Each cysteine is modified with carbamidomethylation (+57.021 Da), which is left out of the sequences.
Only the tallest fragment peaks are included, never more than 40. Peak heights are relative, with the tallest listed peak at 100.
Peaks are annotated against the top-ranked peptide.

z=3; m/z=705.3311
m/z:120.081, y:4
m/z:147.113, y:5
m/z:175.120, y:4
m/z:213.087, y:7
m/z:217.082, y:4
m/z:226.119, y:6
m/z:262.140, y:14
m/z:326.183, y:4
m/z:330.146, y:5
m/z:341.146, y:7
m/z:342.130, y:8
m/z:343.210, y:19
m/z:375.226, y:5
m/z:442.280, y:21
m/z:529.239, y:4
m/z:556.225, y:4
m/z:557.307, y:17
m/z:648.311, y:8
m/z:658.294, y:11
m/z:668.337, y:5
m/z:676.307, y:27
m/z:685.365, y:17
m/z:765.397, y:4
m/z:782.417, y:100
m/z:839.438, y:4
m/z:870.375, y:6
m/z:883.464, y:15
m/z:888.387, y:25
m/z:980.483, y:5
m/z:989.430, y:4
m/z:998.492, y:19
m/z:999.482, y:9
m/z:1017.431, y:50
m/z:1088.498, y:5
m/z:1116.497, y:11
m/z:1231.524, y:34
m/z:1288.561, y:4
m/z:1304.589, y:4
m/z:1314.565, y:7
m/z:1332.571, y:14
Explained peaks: y1 +R (175.12); y3 +PA (343.21); y4 +V (442.28); y5 +D (557.31); y6 +Q (685.37); y7 +P (782.42); y8 +T (883.46); y9 +D (998.49); b4 (529.24); b5 +F (676.31); b7 +PD (888.39); b8 +E (1017.43); b9 +V (1116.50); b10 +D (1231.52); b11 +T (1332.57); y3-NH3 (326.18); y6-NH3 (668.34); y7-NH3 (765.40); y9-H2O (980.48); b5-H2O (658.29); b5-NH3²⁺ (330.15); b7-H2O (870.38); b11-H2O (1314.57); a2 (217.08); a5 (648.31); a8 (989.43); a9 (1088.50); internal PD (213.09); internal PQ (226.12); internal PQD (341.15); internal PDE (342.13); internal PDEVD (556.23); Imm-F (120.08)
First choice: EDRQFPDEVDTPQDVPAR
Confidence in the match: high, 99%
Mods: none
Elemental formula: C89H136N26O34
Theoretical neutral mass: 2112.9712 Da
Matched intensity: 92%
Bonds covered: 12 of 17
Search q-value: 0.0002
Source protein: Pre-rRNA-processing protein TSR1 homolog (LOC113502382, A0A7E5WGA3)
Location: 470-487
Observed mass: 2112.971 Da
Residues the ladder does not order: E1-Q4, P6-D7, P16-A17

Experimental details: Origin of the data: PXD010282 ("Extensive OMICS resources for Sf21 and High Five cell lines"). Organisms in this study: Spodoptera frugiperda and Trichoplusia ni. Experimental condition: strain: High Five; material: cells; extract: tryptic peptides, high pH reversed-phase prefractionated; method: MaxQuant Andromeda peak list, HCD FTMS. Digestion: trypsin. The software merged each recognised isotope cluster into one peak at charge 1.